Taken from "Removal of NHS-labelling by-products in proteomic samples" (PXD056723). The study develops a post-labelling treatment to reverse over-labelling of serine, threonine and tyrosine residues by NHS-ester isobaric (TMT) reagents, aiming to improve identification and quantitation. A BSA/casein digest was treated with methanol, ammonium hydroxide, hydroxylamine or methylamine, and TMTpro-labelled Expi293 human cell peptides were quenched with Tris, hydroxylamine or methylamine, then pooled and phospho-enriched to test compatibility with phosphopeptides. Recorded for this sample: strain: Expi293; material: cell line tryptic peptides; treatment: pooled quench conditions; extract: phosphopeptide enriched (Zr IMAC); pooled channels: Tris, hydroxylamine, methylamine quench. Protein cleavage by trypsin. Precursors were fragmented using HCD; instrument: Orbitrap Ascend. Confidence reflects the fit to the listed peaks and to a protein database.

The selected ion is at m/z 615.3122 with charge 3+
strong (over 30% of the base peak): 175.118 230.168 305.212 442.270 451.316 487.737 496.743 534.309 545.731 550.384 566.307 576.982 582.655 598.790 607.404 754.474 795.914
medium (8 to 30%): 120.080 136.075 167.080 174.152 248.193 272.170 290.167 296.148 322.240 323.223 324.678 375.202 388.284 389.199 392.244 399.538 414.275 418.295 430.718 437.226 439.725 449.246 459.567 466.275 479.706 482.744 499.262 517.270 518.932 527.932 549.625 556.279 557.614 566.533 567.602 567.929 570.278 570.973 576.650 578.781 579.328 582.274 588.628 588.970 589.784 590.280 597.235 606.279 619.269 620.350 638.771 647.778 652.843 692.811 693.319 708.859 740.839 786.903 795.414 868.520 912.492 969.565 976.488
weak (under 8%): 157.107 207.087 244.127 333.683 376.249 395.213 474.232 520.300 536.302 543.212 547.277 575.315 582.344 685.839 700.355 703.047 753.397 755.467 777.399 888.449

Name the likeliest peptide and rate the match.
[+304.2071]-HHS[+79.9663]ETNFGVK[+304.2071]
Estimated confidence: 98%

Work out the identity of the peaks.
y1 = 451.32 | y2 = 550.38 | y3 = 607.40 | y4 = 754.47 | y5 = 868.52 | y6 = 969.57 | b1 = 442.27 | b2 = 579.33 | b2++ = 290.17 | b6++ = 545.73 | b7++ = 619.27 | b8++ = 647.78 | y9-H3PO4++ = 652.84 | y9-NH3++ = 693.32 | b3-H3PO4++ = 324.68 | b4-H3PO4 = 777.40 | b4-H3PO4++ = 389.20 | b5-H3PO4++ = 439.73 | b5-H2O++ = 479.71 | b6-H3PO4++ = 496.74 | b7-H3PO4++ = 570.28 | b8-H3PO4++ = 598.79 | b8-H2O++ = 638.77 | a1 = 414.28 | p-H3PO4+++ = 582.66 | Imm-F = 120.08 | intact tag = 305.21

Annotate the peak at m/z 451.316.
The m/z 451.316 peak is y1, meaning the last residue (K), charge 1+.

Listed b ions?
b1, b2, b6, b7 and b8.